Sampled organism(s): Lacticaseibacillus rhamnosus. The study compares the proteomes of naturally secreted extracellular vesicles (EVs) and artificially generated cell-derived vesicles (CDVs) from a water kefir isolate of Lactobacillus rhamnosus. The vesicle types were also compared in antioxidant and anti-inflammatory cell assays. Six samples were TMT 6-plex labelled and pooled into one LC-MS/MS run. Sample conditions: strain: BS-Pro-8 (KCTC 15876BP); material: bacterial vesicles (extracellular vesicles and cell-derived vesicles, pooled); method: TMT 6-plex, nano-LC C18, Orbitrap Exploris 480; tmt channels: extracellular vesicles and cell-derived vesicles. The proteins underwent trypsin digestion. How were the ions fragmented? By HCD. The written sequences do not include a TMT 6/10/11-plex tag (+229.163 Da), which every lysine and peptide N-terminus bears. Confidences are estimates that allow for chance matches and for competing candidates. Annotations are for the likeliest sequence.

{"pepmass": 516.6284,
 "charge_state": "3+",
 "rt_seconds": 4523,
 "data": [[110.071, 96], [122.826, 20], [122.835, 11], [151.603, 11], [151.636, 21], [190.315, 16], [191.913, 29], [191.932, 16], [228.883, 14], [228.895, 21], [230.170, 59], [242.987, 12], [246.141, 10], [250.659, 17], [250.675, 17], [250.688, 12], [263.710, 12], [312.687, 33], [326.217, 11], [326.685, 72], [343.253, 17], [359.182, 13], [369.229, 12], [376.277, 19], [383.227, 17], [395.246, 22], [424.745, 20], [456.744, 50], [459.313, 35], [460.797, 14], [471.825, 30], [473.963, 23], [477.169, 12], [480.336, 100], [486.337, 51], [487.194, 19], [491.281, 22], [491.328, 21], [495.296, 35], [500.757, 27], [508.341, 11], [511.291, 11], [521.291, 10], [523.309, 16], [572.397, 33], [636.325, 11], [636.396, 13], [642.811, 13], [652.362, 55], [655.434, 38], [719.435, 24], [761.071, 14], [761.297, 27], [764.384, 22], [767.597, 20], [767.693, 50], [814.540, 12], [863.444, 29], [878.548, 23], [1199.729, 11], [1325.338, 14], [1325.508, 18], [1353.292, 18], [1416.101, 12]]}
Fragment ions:
376.277 y1+ +K
523.309 y2+ +M(ox)
636.396 y3+ +I
343.253 b1+ +I
652.362 b4+ +GDH
326.685 b4++
383.227 b5++ +I
456.744 b6++ +M(ox)
459.313 y2-CH4SO+
572.397 y3-CH4SO+
719.435 y4-CH4SO+
495.296 parent-CH4SO+++
110.071 Imm-H
230.170 cleaved tag
Likeliest peptide: IGDHIM(ox)IM(ox)K
Posterior probability: 99%
Modifications: oxidation on M6 and oxidation on M8
Molecular formula: C62[13C]8H120N14[15N]2O18S2
Share of listed intensity explained: 34%
Neutral mass: 1546.863 Da
Residues whose order the peaks leave open: G2-H4